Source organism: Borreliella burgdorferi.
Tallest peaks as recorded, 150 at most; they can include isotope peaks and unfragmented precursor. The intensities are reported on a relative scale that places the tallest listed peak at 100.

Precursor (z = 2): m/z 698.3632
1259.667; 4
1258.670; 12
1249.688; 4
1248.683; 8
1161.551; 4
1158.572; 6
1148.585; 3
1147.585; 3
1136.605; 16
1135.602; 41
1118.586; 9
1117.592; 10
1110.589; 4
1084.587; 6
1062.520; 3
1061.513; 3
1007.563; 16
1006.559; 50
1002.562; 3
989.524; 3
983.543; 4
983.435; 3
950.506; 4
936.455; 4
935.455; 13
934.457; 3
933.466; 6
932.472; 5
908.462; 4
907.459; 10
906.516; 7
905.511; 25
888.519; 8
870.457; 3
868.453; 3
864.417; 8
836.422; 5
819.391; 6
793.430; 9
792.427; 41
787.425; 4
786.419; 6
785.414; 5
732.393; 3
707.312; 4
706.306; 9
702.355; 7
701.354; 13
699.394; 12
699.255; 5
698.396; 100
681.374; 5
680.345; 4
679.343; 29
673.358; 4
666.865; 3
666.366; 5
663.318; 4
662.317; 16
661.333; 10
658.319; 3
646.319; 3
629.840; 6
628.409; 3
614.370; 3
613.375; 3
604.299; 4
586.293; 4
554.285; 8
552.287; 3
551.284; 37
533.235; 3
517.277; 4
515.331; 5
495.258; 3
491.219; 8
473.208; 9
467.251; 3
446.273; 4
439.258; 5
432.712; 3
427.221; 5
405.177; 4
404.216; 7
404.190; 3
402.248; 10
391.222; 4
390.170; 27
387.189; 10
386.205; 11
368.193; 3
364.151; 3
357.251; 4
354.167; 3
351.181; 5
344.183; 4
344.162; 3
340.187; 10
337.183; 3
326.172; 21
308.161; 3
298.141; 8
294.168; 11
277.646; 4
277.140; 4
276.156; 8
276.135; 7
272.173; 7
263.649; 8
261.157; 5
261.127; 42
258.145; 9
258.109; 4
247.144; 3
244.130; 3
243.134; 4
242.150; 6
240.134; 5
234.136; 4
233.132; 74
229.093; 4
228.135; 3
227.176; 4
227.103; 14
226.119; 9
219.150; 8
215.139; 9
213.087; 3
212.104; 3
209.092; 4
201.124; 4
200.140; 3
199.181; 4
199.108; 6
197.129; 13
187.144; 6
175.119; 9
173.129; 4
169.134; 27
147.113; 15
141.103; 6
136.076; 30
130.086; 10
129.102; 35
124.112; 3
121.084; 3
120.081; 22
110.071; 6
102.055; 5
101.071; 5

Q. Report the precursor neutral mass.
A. The neutral mass is 1394.712 Da, from (m/z − 1.00728) × 2.

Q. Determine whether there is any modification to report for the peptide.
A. Yes (oxidation on M1).

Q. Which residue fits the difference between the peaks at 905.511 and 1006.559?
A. Spacing 101.048 -> threonine (T), residue mass 101.048.

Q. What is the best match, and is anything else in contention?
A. M[+15.9949]LETLIQFQEK
Reliability: firm

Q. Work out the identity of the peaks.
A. 147.113 -> y1 | 276.156 -> y2 | 404.216 -> y3 | 551.284 -> y4 | 679.343 -> y5 | 792.427 -> y6 | 905.511 -> y7 | 1006.559 -> y8 | 1135.602 -> y9 | 1248.683 -> y10 | 261.127 -> b2 | 390.170 -> b3 | 491.219 -> b4 | 604.299 -> b5 | 129.102 -> y1-H2O | 130.086 -> y1-NH3 | 258.145 -> y2-H2O | 386.205 -> y3-H2O | 387.189 -> y3-NH3 | 661.333 -> y5-H2O | 662.317 -> y5-NH3 | 989.524 -> y8-NH3 | 1117.592 -> y9-H2O | 197.129 -> b2-CH4SO | 326.172 -> b3-CH4SO | 427.221 -> b4-CH4SO | 473.208 -> b4-H2O | 586.293 -> b5-H2O | 233.132 -> a2 | 666.366 -> parent-CH4SO++ | 187.144 -> internal TL-CO | 199.181 -> internal LI-CO | 215.139 -> internal TL | 227.176 -> internal LI | 242.150 -> internal IQ | 243.134 -> internal LE | 258.109 -> internal QE | 276.135 -> internal QF | 344.183 -> internal LET | 404.190 -> internal QFQ | 405.177 -> internal FQE | 517.277 -> internal IQFQ | 533.235 -> internal QFQE | 101.071 -> imm(Q) | 102.055 -> imm(E) | 120.081 -> imm(F) | 121.084 -> imm(F) isotope | 234.136 -> a2 isotope | 552.287 -> y4 isotope | 663.318 -> y5-NH3 isotope | 666.865 -> parent-CH4SO++ isotope | 680.345 -> y5 isotope | 793.430 -> y6 isotope | 906.516 -> y7 isotope | 1007.563 -> y8 isotope | 1118.586 -> y9-H2O isotope | 1136.605 -> y9 isotope | 1249.688 -> y10 isotope

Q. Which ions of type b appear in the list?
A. b2, b3, b4 and b5.

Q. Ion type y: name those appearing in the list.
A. y1, y2, y3, y4, y5, y6, y7, y8, y9 and y10.

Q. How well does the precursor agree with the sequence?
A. Taking 698.3631 as the calculated m/z, the error equals +0.2 ppm.